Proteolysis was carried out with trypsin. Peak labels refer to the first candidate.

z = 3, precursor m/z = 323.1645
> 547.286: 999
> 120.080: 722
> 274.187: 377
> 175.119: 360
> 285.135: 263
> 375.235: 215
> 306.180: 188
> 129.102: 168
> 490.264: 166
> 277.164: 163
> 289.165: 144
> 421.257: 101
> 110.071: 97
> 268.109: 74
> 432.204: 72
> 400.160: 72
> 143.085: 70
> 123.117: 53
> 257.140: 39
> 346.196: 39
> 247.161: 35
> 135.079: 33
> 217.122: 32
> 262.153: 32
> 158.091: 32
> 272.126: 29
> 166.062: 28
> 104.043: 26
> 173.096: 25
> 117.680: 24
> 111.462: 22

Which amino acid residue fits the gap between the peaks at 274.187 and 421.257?
Between the peaks lies a gap of 147.070, matching phenylalanine (F), for which the residue mass is 147.068.

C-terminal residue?
Arginine (R).

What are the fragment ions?
175.119 [y(1)]; 274.187 [y(2)]; 421.257 [y(3)]; 285.135 [b(2)]; 432.204 [b(3)]; 158.091 [y(1)-NH3]; 257.140 [a(2)]; 400.160 [internal-HFD]; 110.071 [immonium H]; 120.080 [immonium F]

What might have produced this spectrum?
FHFDFVR (prob. 95%)

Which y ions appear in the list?
y1, y2 and y3.

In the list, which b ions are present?
b2 and b3.

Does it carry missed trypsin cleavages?
Missed sites: 0.

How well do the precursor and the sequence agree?
Using the theoretical m/z of 323.1643, one obtains an error of +0.5 ppm.